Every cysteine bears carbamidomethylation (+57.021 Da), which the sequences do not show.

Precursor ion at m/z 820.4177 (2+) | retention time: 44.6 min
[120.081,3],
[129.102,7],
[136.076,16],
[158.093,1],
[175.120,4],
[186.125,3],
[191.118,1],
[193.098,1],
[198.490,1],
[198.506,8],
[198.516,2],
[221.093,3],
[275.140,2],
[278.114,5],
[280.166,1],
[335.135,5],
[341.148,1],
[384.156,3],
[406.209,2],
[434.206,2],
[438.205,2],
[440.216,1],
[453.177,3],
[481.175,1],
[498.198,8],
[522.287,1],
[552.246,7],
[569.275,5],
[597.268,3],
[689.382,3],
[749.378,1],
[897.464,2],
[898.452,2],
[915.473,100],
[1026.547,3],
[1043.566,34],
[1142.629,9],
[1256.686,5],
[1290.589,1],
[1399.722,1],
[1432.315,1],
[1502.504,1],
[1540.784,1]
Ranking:
1. YGYNVKPENVIGMR (confidence 0.99)
PTMs: none
Precursor error: +1.2 ppm
Explained intensity: 82%
Bonds covered: 7 of 13
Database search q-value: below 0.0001
Protein match: phosphoserine phosphatase (FUT82_00625, A0A0B7GUH7)
Location: 286-299
Observed mass: 1638.821 Da
Order not fixed by the main ion series: Y1-G2, P7-E8, N9-M13
Marked peaks: [(915.473, "y8"), (1043.566, "y9"), (136.076, "Imm-Y"), (1142.629, "y10"), (498.198, "b4"), (1256.686, "y11"), (278.114, "int(YN)"), (335.135, "int(GYN)"), (569.275, "a5"), (175.120, "y1"), (221.093, "b2"), (689.382, "y6"), (597.268, "b5"), (384.156, "b3"), (1026.547, "y9-NH3"), (897.464, "y8-H2O"), (898.452, "y8-NH3"), (434.206, "int(GYNV)"), (440.216, "int(PENV)"), (481.175, "b4-NH3"), (193.098, "a2"), (341.148, "int(PEN)"), (158.093, "y1-NH3"), (522.287, "y9^2+")]

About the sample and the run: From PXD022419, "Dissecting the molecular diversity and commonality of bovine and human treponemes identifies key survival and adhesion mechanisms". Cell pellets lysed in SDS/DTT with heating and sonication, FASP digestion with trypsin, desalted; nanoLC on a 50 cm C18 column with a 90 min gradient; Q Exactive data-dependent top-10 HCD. Experimental condition: organism: Treponema phagedenis; material: cell pellet. Digested with trypsin. MS/MS acquired on Q Exactive.